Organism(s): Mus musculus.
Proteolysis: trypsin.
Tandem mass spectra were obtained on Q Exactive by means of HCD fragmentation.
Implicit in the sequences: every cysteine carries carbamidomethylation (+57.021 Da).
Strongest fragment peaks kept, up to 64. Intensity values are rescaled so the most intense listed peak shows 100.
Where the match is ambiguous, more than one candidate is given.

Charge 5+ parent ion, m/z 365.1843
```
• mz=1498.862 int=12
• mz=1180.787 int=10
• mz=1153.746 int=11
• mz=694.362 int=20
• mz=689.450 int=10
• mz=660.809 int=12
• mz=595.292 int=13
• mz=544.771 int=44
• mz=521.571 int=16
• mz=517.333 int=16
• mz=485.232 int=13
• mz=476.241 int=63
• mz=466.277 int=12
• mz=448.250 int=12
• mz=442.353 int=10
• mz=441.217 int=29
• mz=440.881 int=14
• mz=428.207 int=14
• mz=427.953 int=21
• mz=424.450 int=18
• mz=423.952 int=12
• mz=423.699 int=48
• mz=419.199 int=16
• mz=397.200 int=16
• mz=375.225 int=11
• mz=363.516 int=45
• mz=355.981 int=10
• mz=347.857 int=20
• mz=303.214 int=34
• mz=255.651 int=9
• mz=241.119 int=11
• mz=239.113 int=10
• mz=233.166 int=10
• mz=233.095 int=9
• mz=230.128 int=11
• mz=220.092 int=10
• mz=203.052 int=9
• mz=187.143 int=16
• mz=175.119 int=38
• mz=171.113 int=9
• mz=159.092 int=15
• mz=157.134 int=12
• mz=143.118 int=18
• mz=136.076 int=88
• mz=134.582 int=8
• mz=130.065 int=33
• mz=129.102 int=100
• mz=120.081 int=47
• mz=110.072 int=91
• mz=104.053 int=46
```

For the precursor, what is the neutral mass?
Mass (neutral) 1820.885 Da, computed as (m/z − 1.00728) × 5.

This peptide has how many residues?
Its length is 14 residues.

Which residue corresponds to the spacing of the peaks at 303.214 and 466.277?
The spacing comes out at 163.063. That corresponds to tyrosine (Y), residue mass 163.063.

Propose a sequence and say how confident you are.
IKEMMTHAWNNYKR
Confidence: 99%

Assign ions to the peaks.
104.053	imm. M
110.072	imm. H
136.076	imm. Y
159.092	imm. W
175.119	y(1)
233.095	int(MT)
239.113	int(TH)
303.214	y(2)
363.516	y(8)(3+)
397.200	y(9)(3+)
440.881	y(10)(3+)
466.277	y(3)
476.241	y(7)(2+)
544.771	y(8)(2+)
595.292	y(9)(2+)
660.809	y(10)(2+)
694.362	y(5)

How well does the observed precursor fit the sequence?
Calculated m/z 365.1836 implies an error of +2.0 ppm.

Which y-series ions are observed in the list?
y1, y2, y3, y5, y7, y8, y9 and y10.

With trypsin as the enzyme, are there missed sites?
Count: 2. Location: after K2 and K13.

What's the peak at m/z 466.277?
That peak, m/z 466.277, is y(3): the last 3 residues (YKR), charge 1+.